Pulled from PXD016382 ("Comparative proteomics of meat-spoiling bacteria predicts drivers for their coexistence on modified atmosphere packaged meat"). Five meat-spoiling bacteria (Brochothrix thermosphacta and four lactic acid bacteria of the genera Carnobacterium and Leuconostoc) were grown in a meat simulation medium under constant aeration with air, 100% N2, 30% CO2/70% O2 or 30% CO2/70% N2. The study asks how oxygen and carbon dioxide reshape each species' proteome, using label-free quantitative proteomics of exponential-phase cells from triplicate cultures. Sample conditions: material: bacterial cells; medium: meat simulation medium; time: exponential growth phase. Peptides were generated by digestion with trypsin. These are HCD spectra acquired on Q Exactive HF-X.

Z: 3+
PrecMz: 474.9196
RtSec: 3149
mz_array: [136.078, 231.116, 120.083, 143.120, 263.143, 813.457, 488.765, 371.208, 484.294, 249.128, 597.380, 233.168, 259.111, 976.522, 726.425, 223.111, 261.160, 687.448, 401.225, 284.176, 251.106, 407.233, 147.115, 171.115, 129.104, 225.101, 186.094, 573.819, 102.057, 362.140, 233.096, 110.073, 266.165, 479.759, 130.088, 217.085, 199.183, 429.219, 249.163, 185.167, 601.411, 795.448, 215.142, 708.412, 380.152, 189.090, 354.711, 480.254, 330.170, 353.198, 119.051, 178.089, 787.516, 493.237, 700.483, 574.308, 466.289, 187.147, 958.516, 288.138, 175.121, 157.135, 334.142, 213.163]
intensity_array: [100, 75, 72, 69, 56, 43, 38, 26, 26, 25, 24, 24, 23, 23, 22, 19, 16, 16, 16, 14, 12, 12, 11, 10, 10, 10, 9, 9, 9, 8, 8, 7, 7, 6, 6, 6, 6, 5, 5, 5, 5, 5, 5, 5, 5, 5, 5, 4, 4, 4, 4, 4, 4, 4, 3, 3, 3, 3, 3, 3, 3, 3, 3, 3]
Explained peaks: y1 +K at 147.115; y2 +H at 284.176; y3 +S at 371.208; y4 +L at 484.294; y5 +L at 597.380; y6 +E at 726.425; y7 +S at 813.457; y7(2+) at 407.233; y8 +Y at 976.522; y8(2+) at 488.765; y10(2+) +GI at 573.819; b3 +EFG at 334.142; y1-H2O at 129.104; y1-NH3 at 130.088; y2-H2O at 266.165; y3-H2O at 353.198; y6-H2O at 708.412; y6-H2O(2+) at 354.711; y7-H2O at 795.448; y8-H2O at 958.516; y8-H2O(2+) at 479.759; y8-NH3(2+) at 480.254; b2-H2O at 259.111; b4-H2O at 429.219; a1 at 102.057; a2 at 249.128; internal-GI-CO at 143.120; internal-GI at 171.115; internal-SE-CO at 189.090; internal-SE at 217.085; internal-YS-CO at 223.111; internal-SH at 225.101; internal-YS-H2O at 233.096; internal-YS at 251.106; internal-SEL at 330.170; internal-YSE-H2O at 362.140; internal-YSE at 380.152; internal-IYSE at 493.237; imm(H) at 110.073; imm(F) at 120.083; imm(Y) at 136.078
What it could be:
* EFGIYSELLSHK (99%)
Modified residues: none; Formula: C66H99N15O20; Theoretical neutral mass: 1421.7191 Da; Intensity explained: 72%; Bonds covered: 10 of 11; Organism: Carnobacterium maltaromaticum; Observed mass: 1421.737 Da